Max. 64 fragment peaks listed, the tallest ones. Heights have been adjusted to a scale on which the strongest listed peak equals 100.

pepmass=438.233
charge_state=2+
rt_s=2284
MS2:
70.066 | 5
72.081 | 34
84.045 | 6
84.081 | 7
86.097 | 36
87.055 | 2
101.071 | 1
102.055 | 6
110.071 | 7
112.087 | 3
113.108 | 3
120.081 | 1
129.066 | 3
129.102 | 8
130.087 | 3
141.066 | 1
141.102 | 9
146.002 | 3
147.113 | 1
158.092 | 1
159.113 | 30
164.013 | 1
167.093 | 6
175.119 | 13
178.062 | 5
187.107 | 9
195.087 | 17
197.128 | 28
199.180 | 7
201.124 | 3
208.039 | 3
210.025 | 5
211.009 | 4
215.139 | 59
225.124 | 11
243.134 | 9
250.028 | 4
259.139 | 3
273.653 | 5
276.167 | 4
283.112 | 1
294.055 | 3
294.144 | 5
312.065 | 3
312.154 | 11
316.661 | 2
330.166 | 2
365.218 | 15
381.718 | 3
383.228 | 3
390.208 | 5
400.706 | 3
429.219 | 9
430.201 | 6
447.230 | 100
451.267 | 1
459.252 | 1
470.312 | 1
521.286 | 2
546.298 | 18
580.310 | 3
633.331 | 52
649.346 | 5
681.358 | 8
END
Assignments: {"175.119": "y1 +R", "276.167": "y2 +T", "390.208": "y3 +N", "447.230": "y4 +G", "546.298": "y5 +V", "273.653": "y5++", "633.331": "y6 +S", "243.134": "b2 +EL", "330.166": "b3 +S", "158.092": "y1-NH3", "259.139": "y2-NH3", "429.219": "y4-H2O", "430.201": "y4-NH3", "225.124": "b2-H2O", "312.154": "b3-H2O", "102.055": "a1", "215.139": "a2", "159.113": "internal SV-CO", "187.107": "internal SV", "201.124": "internal LS", "72.081": "immonium V", "84.045": "immonium E-H2O", "86.097": "immonium L/I", "87.055": "immonium N", "112.087": "immonium R-NH3"}
Suggested sequence: ELSVGNTR
Estimated confidence: 0.99
Competing matches: -
Mods: none | Matched intensity: 69% | Cleavages seen: 6 of 7 | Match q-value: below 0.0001 | Protein match: Fimbrial assembly protein PilQ (pilQ, P34750) | Position in protein: 80-87 | Neutral mass: 874.451 Da

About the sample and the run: Biological source: Pseudomonas aeruginosa PAO1. The sample: strain: PAO1; material: cell lysate; medium: iron-starvation medium. The proteins had been digested by trypsin. Spectra from Q Exactive.